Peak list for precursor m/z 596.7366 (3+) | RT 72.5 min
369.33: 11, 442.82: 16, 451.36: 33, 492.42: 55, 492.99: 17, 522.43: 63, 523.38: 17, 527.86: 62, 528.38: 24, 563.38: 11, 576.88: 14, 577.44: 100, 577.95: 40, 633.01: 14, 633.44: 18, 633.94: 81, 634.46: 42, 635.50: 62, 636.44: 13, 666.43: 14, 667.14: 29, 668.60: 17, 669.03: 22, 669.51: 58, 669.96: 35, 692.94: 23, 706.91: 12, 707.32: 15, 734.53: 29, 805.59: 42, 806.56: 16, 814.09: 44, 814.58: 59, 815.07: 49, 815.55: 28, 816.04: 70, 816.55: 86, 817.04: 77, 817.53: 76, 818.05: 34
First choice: (tmtpro)-K(tmtpro)FVAVLAK(tmtpro) (prob. 99%)
PTMs: a TMTpro tag on the N-terminus, a TMTpro tag on K1 and a TMTpro tag on K8
Molecular formula: C67[13C]21H149N13[15N]6O18
Theoretical neutral mass: 1787.1855 Da
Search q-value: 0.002
Precursor neutral mass: 1787.188 Da
What each peak is: 451.36: y1 +K(tmtpro) | 522.43: y2 +A | 635.50: y3 +L | 734.53: y4 +V | 805.59: y5 +A | 369.33: b1^2 +(tmtpro)-K(tmtpro) | 442.82: b2^2 +F | 492.42: b3^2 +V | 527.86: b4^2 +A | 577.44: b5^2 +V | 633.94: b6^2 +L | 669.51: b7^2 +A | 523.38: y2 13C | 636.44: y3 13C | 806.56: y5 13C

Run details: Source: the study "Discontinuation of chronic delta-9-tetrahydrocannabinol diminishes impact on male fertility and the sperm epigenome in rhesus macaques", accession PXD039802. Sample species: Macaca mulatta. Sample conditions: run type: fraction series; material: seminal fluid; mixed conditions: pre-THC, moderate THC, heavy THC and post-discontinuation samples plus pooled reference. Protease for the digest: trypsin. MS/MS acquired on Orbitrap Fusion. MS2 resolution: low (0.5 m/z tolerance).